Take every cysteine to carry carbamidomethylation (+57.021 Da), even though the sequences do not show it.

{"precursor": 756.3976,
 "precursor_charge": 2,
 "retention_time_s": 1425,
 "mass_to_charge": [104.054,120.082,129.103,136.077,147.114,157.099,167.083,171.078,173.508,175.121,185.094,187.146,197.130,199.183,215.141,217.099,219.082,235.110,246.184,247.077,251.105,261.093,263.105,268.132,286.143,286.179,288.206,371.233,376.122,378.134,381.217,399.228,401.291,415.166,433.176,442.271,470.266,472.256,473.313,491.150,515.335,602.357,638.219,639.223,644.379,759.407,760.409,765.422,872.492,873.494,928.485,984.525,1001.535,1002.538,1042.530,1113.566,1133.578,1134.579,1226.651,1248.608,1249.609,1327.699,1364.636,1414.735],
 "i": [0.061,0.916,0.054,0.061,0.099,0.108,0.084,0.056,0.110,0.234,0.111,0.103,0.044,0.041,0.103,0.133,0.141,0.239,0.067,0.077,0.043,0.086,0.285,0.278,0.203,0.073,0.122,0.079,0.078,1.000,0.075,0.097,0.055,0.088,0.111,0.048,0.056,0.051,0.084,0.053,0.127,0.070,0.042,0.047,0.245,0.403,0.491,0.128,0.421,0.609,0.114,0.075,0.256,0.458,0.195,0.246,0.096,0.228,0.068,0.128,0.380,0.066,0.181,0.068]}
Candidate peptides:
1) PSTLANYYENLVK, firm, 99%
Mods: none
Mass error: +9.2 ppm
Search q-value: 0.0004
Source protein: Eukaryotic translation initiation factor 3 subunit A (RPG1, P38249)
Protein positions: 276-288
Observed mass: 1510.781 Da
Residues the ladder does not order: N10-L11
Peak labels: y1+ = 147.114 | y2+ = 246.184 | y4+ = 473.313 | y5+ = 602.357 | y6+ = 765.422 | y7+ = 928.485 | y8+ = 1042.530 | y9+ = 1113.566 | y10+ = 1226.651 | y11+ = 1327.699 | y12+ = 1414.735 | b2+ = 185.094 | b3+ = 286.143 | b4+ = 399.228 | b5+ = 470.266 | y1-H2O+ = 129.103 | b2-H2O+ = 167.083 | b3-H2O+ = 268.132 | b4-H2O+ = 381.217 | b11-H2O+ = 1248.608 | a2+ = 157.099 | a4+ = 371.233 | a5+ = 442.271 | internal-TLA = 286.179 | Y immonium = 136.077

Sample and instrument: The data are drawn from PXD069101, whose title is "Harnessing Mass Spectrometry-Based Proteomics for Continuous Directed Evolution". Source species: Saccharomyces cerevisiae. Experimental condition: method: nano C18 LC, Orbitrap Fusion DDA, label-free. Peptides were produced with trypsin as the protease. The fragments were produced by HCD.